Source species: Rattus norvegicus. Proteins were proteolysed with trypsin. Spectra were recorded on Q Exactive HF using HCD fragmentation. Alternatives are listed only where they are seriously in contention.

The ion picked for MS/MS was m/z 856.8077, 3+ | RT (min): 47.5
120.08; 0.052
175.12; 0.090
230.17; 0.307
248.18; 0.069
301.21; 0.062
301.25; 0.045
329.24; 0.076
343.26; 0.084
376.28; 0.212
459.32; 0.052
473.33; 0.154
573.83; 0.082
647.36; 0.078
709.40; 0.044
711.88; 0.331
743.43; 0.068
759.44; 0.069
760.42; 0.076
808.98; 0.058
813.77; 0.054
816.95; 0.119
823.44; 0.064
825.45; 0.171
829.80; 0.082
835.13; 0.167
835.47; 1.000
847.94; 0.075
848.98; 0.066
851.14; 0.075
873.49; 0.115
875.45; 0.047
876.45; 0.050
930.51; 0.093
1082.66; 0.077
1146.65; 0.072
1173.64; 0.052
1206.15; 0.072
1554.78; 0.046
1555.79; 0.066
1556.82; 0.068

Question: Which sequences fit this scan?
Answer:
1) [TMT6plex]-EATEK[TMT6plex]EFEPLLNWM[Oxidation]K[TMT6plex]	98%

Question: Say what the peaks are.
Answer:
| m/z | ion |
|---|---|
| 376.28 | y1 |
| 709.40 | y3 |
| 823.44 | y4 |
| 1146.65 | b6 |
| 573.83 | b6(2+) |
| 647.36 | b7(2+) |
| 711.88 | b8(2+) |
| 816.95 | b10(2+) |
| 873.49 | b11(2+) |
| 930.51 | b12(2+) |
| 459.32 | y2-CH4SO |
| 759.44 | y4-CH4SO |
| 1082.66 | y7-CH4SO |
| 835.47 | p-CH4SO(3+) |
| 851.14 | p-NH3(3+) |
| 120.08 | imm F |
| 230.17 | cleaved tag |

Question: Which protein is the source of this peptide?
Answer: Endoplasmin (Hsp90b1, Q66HD0), residues 609 to 623.

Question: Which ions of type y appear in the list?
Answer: y1, y3 and y4.

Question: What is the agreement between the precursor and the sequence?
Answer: The error is +3.8 ppm, given a calculated m/z of 856.8044.